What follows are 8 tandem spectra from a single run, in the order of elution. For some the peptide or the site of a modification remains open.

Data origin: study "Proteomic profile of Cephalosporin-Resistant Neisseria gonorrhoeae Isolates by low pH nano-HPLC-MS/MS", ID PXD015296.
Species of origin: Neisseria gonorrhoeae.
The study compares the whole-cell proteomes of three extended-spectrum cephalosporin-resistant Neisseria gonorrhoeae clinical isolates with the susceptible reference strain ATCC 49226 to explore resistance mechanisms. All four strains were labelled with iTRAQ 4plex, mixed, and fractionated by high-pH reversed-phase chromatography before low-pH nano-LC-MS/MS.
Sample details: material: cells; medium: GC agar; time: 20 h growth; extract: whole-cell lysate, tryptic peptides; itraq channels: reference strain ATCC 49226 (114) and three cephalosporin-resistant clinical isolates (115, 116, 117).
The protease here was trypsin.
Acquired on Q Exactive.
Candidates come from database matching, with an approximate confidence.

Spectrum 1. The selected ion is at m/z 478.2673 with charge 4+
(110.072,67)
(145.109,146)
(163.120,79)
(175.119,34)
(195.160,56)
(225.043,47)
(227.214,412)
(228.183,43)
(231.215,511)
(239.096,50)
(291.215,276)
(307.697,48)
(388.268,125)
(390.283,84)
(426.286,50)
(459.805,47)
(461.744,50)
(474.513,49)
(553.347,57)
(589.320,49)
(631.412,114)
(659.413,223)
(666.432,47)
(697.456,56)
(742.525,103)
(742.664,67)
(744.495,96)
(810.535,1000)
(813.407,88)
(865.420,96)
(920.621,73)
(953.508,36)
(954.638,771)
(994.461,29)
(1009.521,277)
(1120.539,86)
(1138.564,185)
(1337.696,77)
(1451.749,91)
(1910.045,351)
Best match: unassigned

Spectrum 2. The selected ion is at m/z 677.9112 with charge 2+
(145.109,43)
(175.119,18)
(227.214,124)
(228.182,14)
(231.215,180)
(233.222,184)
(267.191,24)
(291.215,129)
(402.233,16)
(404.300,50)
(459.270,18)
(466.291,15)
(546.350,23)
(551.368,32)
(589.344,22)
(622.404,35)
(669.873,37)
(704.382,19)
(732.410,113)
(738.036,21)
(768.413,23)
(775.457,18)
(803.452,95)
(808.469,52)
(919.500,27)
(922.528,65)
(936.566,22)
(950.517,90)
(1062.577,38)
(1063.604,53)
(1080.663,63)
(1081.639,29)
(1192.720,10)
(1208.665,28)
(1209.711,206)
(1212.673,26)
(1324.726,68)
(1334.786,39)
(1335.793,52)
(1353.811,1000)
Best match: (+144.10)-EK(+144.10)GEAFLK(+144.10) with an M+1 precursor 99%
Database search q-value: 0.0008; Order not fixed by the main ion series: G3-E4
Interpreted peaks:
| m/z | ion |
|---|---|
| 145.109 | cleaved tag |
| 291.215 | y1 |
| 402.233 | b5^2 |
| 404.300 | y2 |
| 459.270 | int. K(+144.10)GE |
| 546.350 | b2 |
| 551.368 | y3 |
| 622.404 | y4 |
| 732.410 | b4 |
| 775.457 | a5 |
| 803.452 | b5 |
| 808.469 | y6 |
| 922.528 | a6 |
| 950.517 | b6 |
| 1063.604 | b7 |
| 1080.663 | y7 |
| 1353.811 | precursor |

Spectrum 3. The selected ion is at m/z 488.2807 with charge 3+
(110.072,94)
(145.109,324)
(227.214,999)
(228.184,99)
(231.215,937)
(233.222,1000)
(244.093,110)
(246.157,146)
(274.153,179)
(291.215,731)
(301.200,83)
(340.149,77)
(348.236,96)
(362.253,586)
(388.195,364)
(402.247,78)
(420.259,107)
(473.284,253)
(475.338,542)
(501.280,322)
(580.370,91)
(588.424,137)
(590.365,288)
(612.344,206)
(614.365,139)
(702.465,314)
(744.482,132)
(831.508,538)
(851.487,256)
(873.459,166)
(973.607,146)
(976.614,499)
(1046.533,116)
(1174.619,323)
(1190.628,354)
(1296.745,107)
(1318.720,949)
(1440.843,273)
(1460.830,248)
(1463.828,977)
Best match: (+144.10)-YK(+144.10)VGDGIEK(+144.10) with a sodium ion in place of a proton (+21.982 Da) (unlocalised) 40%
Interpreted peaks:
| m/z | ion |
|---|---|
| 145.109 | cleaved tag |
| 291.215 | y1 |
| 402.247 | y2-18 |
| 420.259 | y2 |
| 580.370 | b2 |
| 590.365 | y4 |

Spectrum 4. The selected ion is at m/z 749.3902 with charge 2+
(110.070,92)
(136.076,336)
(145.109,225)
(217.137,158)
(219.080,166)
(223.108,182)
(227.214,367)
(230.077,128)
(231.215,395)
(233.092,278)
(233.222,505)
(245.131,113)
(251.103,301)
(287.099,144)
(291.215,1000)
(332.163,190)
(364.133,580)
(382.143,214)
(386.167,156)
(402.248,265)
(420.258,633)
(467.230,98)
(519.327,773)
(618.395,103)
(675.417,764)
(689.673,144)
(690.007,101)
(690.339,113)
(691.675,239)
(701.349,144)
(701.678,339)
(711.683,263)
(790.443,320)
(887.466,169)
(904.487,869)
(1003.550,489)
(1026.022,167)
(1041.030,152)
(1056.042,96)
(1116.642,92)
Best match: YSMLVNDGVVEK(+144.10) 99%
Precursor error: -0.5 ppm; Order not fixed by the main ion series: Y1-S2
Interpreted peaks:
| m/z | ion |
|---|---|
| 136.076 | Imm-Y |
| 145.109 | cleaved tag |
| 217.137 | int. ML-28 |
| 219.080 | int. SM |
| 223.108 | a2 |
| 230.077 | int. ND |
| 233.092 | b2-18 |
| 245.131 | int. ML |
| 251.103 | b2 |
| 287.099 | int. NDG |
| 291.215 | y1 |
| 332.163 | int. SML |
| 364.133 | b3-18 |
| 382.143 | b3 |
| 386.167 | int. VNDG |
| 402.248 | y2-18 |
| 420.258 | y2 |
| 519.327 | y3 |
| 618.395 | y4 |
| 675.417 | y5 |
| 790.443 | y6 |
| 887.466 | y7-17 |
| 904.487 | y7 |
| 1003.550 | y8 |
| 1116.642 | y9 |

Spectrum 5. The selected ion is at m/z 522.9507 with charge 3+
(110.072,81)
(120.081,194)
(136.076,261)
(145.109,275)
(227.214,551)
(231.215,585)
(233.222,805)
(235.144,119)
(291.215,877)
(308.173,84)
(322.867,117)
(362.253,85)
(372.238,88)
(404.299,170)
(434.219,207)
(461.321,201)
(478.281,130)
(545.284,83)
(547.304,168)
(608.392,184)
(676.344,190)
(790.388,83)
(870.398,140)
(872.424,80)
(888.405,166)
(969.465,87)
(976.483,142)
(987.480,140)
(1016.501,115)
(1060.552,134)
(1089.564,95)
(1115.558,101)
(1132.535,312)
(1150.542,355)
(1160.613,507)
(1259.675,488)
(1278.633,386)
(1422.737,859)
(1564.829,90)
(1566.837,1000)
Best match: (+144.10)-YVALSNYLADK(+144.10), carrying a sodium ion in place of a proton (+21.982 Da) at an undetermined site 90%
Interpreted peaks:
| m/z | ion |
|---|---|
| 136.076 | Imm-Y |
| 145.109 | cleaved tag |
| 291.215 | y1 |
| 308.173 | b1 |
| 478.281 | b3 |
| 545.284 | y8^2 |
| 872.424 | y6-17 |
| 976.483 | y7 |
| 1089.564 | y8 |
| 1160.613 | y9 |
| 1259.675 | y10 |
| 1566.837 | precursor |

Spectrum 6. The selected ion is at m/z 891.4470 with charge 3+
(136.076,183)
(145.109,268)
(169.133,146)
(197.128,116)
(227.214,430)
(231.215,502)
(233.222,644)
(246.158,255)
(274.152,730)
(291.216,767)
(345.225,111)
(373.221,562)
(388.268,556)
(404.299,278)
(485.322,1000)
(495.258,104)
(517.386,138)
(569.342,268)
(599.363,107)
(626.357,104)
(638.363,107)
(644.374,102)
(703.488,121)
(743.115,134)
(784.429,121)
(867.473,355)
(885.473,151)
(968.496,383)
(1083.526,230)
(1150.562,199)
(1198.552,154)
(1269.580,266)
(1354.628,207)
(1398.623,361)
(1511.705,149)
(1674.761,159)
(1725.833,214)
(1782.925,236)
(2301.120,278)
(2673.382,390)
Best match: (+144.10)-EVPVSQTIYIEADDFAENPPK(+144.10) with a sodium ion in place of a proton (+21.982 Da) (unlocalised) 90%
Interpreted peaks:
| m/z | ion |
|---|---|
| 136.076 | Imm-Y |
| 145.109 | cleaved tag |
| 169.133 | int. VP-28 |
| 197.128 | int. VP |
| 246.158 | a1 |
| 274.152 | b1 |
| 291.216 | y1 |
| 345.225 | a2 |
| 373.221 | b2 |
| 388.268 | y2 |
| 485.322 | y3 |
| 569.342 | b4 |
| 599.363 | y4 |
| 638.363 | b5-18 |
| 784.429 | b6 |
| 867.473 | b7-18 |
| 885.473 | b7 |
| 968.496 | y7 |
| 1083.526 | y8 |
| 1150.562 | y19^2 |
| 1198.552 | y9 |
| 1269.580 | y10 |
| 1398.623 | y11 |
| 1511.705 | y12 |
| 1674.761 | y13 |

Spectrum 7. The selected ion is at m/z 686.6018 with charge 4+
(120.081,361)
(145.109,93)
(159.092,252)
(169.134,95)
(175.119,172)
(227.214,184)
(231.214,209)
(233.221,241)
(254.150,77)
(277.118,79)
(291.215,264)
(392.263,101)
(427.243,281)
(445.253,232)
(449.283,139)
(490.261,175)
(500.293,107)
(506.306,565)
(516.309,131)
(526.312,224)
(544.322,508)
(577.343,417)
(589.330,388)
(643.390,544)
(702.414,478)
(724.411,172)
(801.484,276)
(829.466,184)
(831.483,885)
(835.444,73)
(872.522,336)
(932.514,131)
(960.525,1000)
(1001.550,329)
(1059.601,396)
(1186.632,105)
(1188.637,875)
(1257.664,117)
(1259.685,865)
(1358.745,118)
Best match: (+144.10)-AAGTVVWN(+0.98)GPVGVFEFDQFAGGTK(+144.10) 85%
Precursor error: -4.2 ppm; Order not fixed by the main ion series: A1-T4, N8-Q18
Interpreted peaks:
| m/z | ion |
|---|---|
| 120.081 | Imm-F |
| 145.109 | cleaved tag |
| 159.092 | Imm-W |
| 254.150 | int. GPV |
| 291.215 | y1 |
| 392.263 | y2 |
| 427.243 | b4-18 |
| 445.253 | b4 |
| 449.283 | y3 |
| 506.306 | y4 |
| 526.312 | b5-18 |
| 544.322 | b5 |
| 577.343 | y5 |
| 643.390 | b6 |
| 724.411 | y6 |
| 829.466 | b7 |
| 835.444 | y7-17 |

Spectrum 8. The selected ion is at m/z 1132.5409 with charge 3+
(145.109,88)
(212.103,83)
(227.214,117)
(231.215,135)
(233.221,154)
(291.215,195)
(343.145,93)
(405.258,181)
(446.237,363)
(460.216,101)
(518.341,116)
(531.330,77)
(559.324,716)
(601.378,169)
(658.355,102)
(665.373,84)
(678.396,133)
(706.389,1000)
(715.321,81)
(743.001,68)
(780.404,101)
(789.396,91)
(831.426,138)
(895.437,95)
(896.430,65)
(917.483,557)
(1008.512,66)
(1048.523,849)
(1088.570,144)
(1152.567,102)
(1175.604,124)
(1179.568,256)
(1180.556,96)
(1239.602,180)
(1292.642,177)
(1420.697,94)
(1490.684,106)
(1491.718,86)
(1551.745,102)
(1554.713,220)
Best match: (+144.10)-ATELFPNMMLQMSSIGEESGSLDDM(+15.99)LNK(+144.10) with an M+3 precursor 99%
Order not fixed by the main ion series: A1-E3, P6-N7, S13-I15, G16-E18, G20-S21
Interpreted peaks:
| m/z | ion |
|---|---|
| 145.109 | cleaved tag |
| 212.103 | int. PN |
| 291.215 | y1 |
| 343.145 | int. PNM |
| 405.258 | y2 |
| 446.237 | b3 |
| 518.341 | y3 |
| 559.324 | b4 |
| 601.378 | y4-64 |
| 665.373 | y4 |
| 678.396 | a5 |
| 706.389 | b5 |
| 780.404 | y5 |
| 831.426 | y6-64 |
| 895.437 | y6 |
| 917.483 | b7 |
| 1008.512 | y7 |
| 1048.523 | b8 |
| 1088.570 | y9-64 |
| 1152.567 | y9 |
| 1175.604 | y10-64 |
| 1179.568 | b9 |
| 1239.602 | y10 |
| 1292.642 | b10 |
| 1420.697 | b11 |
| 1551.745 | b12 |
| 1554.713 | y13 |